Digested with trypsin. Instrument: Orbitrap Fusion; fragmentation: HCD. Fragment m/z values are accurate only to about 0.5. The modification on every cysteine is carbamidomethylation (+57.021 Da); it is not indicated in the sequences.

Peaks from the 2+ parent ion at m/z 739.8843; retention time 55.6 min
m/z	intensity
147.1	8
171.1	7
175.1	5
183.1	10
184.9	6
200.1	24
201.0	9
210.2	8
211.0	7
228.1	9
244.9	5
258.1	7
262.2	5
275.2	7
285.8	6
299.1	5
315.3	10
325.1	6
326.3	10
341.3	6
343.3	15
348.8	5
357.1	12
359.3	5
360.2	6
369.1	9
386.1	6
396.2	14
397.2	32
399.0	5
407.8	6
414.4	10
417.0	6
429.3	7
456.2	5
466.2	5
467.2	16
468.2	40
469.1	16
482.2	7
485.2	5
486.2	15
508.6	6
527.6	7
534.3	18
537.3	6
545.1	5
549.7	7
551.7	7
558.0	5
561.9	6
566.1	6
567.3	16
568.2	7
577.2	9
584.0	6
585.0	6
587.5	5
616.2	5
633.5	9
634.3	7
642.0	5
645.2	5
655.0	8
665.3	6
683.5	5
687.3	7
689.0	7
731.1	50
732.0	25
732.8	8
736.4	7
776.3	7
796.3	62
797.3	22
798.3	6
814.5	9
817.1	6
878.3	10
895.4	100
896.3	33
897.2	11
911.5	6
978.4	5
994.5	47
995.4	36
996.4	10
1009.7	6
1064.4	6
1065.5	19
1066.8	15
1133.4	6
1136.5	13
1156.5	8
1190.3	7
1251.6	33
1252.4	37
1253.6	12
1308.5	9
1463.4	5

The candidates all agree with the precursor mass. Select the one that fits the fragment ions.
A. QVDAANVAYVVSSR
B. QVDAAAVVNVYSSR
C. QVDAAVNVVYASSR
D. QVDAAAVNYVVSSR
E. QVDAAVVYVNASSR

E

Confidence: 99%
Annotated peaks:
ion	m/z
y8+	895.4
y7+	796.3
parent-H2O++	731.1
y9+	994.5
b5-NH3+	468.2
y9+ 13C	995.4
y8+ 13C	896.3
y12+	1251.6
b4-NH3+	397.2
a2+	200.1
y7+ 13C	797.3
y10+	1065.5
y5+	534.3
b5-NH3+ 13C	469.1
b5-H2O+	467.2
b6-NH3+	567.3
b4-H2O+	396.2
y11+	1136.5
b2+	228.1
b2-H2O+	210.2
b6-NH3+ 13C	568.2
a4+	386.1
b7-H2O+	665.3
b3-H2O+	325.1
b7+	683.5
y2+	262.2
b5+	485.2
y1+	175.1
y6-NH3+	616.2